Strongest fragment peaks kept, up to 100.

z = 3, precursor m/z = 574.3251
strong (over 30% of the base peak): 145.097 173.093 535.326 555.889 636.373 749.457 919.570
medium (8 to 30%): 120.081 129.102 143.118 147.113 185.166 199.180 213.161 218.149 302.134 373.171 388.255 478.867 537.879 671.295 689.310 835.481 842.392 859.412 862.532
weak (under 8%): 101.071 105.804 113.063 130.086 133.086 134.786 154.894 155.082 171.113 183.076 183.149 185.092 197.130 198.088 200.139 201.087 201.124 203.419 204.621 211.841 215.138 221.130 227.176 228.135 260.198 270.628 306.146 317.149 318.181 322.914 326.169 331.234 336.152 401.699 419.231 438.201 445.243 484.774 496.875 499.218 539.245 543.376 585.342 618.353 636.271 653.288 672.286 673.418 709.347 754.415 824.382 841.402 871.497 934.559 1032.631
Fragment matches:
120.081: imm(F)
129.102: y1-H2O
130.086: y1-NH3
143.118: LG-CO internal
145.097: a2
147.113: y1
155.082: b2-H2O
171.113: LG internal
173.093: b2
183.076: AE-H2O internal
197.130: LT-H2O internal
199.180: LL-CO internal
200.139: y2-H2O
201.087: AE internal
201.124: y2-NH3
215.138: LT internal
218.149: y2
227.176: LL internal
228.135: NL internal
302.134: b3
306.146: TFG internal
318.181: FGL internal
331.234: y3
373.171: b4
388.255: y4
419.231: LTFG internal
535.326: y5
618.353: y6-H2O
636.373: y6
671.295: b7-H2O
672.286: b7-NH3
689.310: b7
749.457: y7
841.402: b9-H2O
842.392: b9-NH3
859.412: b9
862.532: y8
919.570: y9
1032.631: y10
Matches:
* TAEATTNLGLLTFGLAK (prob. 99%)
Mods: none; Chemical formula: C77H129N19O25; Bonds covered: 13 of 16; Protein match: IgGFc-binding protein (FCGBP, Q9Y6R7); Precursor neutral mass: 1719.953 Da; Residues whose order the peaks leave open: T1-A2, T5-N7

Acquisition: The origin of the sample is Homo sapiens. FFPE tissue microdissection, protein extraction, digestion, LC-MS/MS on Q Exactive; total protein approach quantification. Acquired with HCD fragmentation.